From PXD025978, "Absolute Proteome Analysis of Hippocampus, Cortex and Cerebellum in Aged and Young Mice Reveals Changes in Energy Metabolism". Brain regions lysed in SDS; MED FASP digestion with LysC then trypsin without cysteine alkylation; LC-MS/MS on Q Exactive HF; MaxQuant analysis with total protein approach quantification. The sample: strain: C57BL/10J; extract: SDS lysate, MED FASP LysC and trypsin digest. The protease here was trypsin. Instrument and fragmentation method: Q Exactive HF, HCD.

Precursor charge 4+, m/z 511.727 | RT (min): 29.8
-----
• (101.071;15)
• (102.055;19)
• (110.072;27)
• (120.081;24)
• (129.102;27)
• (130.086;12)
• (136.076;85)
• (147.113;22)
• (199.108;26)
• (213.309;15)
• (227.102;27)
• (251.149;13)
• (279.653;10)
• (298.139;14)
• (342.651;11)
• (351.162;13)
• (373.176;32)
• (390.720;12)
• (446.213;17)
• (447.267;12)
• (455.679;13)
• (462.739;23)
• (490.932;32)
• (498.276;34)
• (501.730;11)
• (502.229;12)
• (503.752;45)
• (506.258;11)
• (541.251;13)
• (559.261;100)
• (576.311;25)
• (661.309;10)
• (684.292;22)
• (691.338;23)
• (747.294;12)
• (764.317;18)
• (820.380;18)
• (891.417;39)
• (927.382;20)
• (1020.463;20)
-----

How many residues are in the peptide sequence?
17 amino acid residues.

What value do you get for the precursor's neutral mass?
Neutral mass: 2042.879 Da; formula: (m/z − 1.00728) × 4.

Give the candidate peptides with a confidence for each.
1) YCRFNQDPEAEDEGRSK (prob. 99%)

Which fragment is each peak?
y10++ = 559.261, imm Y = 136.076, y8+ = 891.417, y10+++ = 373.176, y1-H2O+ = 129.102, int PE = 227.102, int PE-CO = 199.108, y5+ = 576.311, imm F = 120.081, y6+ = 691.338, b5+ = 684.292, y1+ = 147.113, b7+ = 927.382, y9+ = 1020.463, imm E = 102.055, y7+ = 820.380, y8++ = 446.213, imm Q = 101.071, int PEA = 298.139, b7-NH3++ = 455.679, y1-NH3+ = 130.086, y9-H2O++ M+1 = 502.229, y4+ = 447.267, y9-H2O++ = 501.730, b5++ = 342.651, y5-H2O++ = 279.653

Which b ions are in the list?
b5 and b7.